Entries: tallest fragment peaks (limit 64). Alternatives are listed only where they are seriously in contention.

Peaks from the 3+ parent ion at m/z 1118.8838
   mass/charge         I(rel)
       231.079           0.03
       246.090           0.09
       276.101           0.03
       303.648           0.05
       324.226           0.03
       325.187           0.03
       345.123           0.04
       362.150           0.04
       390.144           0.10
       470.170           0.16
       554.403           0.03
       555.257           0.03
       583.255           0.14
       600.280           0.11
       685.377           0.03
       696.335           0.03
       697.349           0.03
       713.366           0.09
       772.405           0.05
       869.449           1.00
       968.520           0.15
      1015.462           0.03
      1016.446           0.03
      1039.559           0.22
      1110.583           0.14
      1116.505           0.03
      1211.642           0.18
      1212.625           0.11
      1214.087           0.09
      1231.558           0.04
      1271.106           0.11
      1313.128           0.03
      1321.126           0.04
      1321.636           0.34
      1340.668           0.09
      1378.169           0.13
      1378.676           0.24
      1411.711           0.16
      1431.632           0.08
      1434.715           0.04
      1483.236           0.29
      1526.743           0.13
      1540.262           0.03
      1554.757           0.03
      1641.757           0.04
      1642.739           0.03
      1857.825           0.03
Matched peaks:
869.449 y7
1321.636 y24^2
1483.236 y27^2
1378.676 y25^2 M+1
1039.559 y9
1211.642 y11
470.170 b5-NH3
1411.711 y13
968.520 y8
583.255 b6-NH3
1110.583 y10
1526.743 y14
1378.169 y25^2
600.280 b6
1271.106 y23^2
390.144 b4
1214.087 y22^2
713.366 b7
246.090 int(MN)
1340.668 y12
772.405 y6
1434.715 y26^2
1641.757 y15
362.150 a4
697.349 y13-H2O^2
324.226 int(PLI)
276.101 b3
1540.262 y28^2
1313.128 y24-NH3^2
685.377 y5
1857.825 y17
696.335 b7-NH3
325.187 int(NPL)
Shortlist:
  SGMNPLITNSLVNRTDDN[Deamidated]AETAAVPSYSFIR, fairly confident
Elemental formula: C143H228N40O51S | Precursor error: +2.9 ppm | Share of listed intensity explained: 88% | Backbone bonds with an ion: 19 of 30 | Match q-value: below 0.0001

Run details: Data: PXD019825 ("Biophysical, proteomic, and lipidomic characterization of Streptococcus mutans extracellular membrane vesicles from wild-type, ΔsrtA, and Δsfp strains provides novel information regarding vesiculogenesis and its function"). Sampled organism(s): Streptococcus mutans serotype C. Recorded for this sample: material: cytoplasmic membrane; medium: Terleckyj defined medium; genotype: srtA deletion. Peptides were produced with trypsin as the protease. MS instrument: Q Exactive HF.